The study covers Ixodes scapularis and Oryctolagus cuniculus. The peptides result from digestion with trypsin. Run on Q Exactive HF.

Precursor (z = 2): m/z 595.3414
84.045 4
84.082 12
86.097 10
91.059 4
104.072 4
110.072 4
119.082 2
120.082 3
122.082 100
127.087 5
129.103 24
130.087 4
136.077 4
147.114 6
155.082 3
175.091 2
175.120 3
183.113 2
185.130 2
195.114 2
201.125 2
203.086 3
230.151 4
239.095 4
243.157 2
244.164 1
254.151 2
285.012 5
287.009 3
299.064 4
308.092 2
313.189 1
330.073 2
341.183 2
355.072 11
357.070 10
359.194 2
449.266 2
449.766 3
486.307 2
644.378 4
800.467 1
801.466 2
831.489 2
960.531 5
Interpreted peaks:
84.045	E-H2O immonium
84.082	K-NH3 immonium
86.097	L/I immonium
129.103	y1-H2O
130.087	y1-NH3
147.114	y1
230.151	b2
341.183	b3-H2O
359.194	b3
831.489	y7
960.531	y8
Best match: TKEELETLVK
Confidence: 90%
PTMs: none; Elemental formula: C52H92N12O19; Calculated monoisotopic mass: 1188.6602 Da; Precursor mass error: +6.8 ppm; Matched intensity: 26%; Cleavages seen: 3 of 9; Neutral mass: 1188.668 Da; Order not fixed by the main ion series: T1-K2, E4-V9